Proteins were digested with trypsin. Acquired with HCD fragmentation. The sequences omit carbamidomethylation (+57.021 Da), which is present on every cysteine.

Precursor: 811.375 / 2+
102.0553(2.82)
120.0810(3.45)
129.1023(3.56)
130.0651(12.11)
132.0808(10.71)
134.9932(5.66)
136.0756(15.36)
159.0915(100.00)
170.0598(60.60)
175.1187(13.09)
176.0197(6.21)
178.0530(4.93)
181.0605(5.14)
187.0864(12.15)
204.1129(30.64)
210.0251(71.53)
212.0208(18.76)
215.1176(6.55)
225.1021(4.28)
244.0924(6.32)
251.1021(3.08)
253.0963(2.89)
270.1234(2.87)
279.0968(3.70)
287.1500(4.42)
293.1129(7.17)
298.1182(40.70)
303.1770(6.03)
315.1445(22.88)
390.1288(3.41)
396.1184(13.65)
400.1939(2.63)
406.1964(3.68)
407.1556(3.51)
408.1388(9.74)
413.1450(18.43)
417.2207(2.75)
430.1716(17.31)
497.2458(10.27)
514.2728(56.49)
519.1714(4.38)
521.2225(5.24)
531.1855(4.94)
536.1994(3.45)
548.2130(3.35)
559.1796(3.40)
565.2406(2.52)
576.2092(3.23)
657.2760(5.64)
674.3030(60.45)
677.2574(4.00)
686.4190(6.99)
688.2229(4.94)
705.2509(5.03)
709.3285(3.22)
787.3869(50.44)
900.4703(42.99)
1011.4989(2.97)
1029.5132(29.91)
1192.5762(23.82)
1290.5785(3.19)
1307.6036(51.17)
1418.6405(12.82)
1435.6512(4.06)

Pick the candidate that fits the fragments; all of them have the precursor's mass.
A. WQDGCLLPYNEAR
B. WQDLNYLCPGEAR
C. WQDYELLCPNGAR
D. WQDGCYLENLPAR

C; WQDYELLCPNGAR.

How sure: 0.99
Fragment ions: 102.0553: Imm-E, 136.0756: Imm-Y, 159.0915: Imm-W, 175.1187: y1+, 244.0924: int(QD), 251.1021: int(DY-CO), 279.0968: int(DY), 287.1500: a2+, 293.1129: int(YE), 298.1182: b2-NH3+, 303.1770: y3+, 315.1445: b2+, 390.1288: int(DYE-H2O), 400.1939: y4-NH3+, 406.1964: int(YEL), 407.1556: int(QDY), 408.1388: int(DYE), 413.1450: b3-NH3+, 417.2207: y4+, 430.1716: b3+, 497.2458: y5-NH3+, 514.2728: y5+, 521.2225: int(DYEL), 536.1994: int(QDYE), 576.2092: b4-NH3+, 657.2760: y6-NH3+, 674.3030: y6+, 705.2509: b5-NH3+, 709.3285: y12-H2O++, 787.3869: y7+, 900.4703: y8+, 1011.4989: y9-H2O+, 1029.5132: y9+, 1192.5762: y10+, 1290.5785: y11-NH3+, 1307.6036: y11+, 1418.6405: y12-NH3+, 1435.6512: y12+